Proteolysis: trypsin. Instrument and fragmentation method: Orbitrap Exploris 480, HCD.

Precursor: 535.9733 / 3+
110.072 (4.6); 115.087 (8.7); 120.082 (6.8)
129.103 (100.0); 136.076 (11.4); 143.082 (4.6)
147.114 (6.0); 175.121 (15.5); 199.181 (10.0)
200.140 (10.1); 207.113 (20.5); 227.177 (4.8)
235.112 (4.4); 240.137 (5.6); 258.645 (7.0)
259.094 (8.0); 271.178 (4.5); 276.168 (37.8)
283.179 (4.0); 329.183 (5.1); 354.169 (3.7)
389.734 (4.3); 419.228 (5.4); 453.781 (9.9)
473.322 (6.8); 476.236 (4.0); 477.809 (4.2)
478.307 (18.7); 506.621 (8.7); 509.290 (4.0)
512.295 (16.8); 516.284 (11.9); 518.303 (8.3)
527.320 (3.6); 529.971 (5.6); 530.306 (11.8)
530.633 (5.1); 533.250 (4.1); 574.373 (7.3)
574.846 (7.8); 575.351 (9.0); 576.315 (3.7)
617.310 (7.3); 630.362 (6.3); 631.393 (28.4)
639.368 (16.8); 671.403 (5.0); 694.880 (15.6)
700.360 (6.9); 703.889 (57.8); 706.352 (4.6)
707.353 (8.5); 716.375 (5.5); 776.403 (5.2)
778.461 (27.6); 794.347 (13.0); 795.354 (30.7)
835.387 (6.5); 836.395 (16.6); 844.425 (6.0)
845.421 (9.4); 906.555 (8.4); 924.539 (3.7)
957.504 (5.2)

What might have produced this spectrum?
{"AKEELEKFGTGKLR": 0.99}

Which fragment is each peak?
120.082 = F immonium, 175.121 = y1, 200.140 = b2, 271.178 = y2-NH3, 329.183 = b3, 389.734 = y7 2+, 453.781 = y8 2+, 473.322 = y4, 512.295 = y13 3+, 518.303 = y9 2+, 529.971 = p-H2O 3+, 574.373 = y5, 574.846 = y10 2+, 575.351 = y10 2+ iso1, 630.362 = y11-H2O 2+, 631.393 = y6, 639.368 = y11 2+, 694.880 = y12-H2O 2+, 700.360 = b6, 703.889 = y12 2+, 778.461 = y7, 906.555 = y8, 957.504 = b8-H2O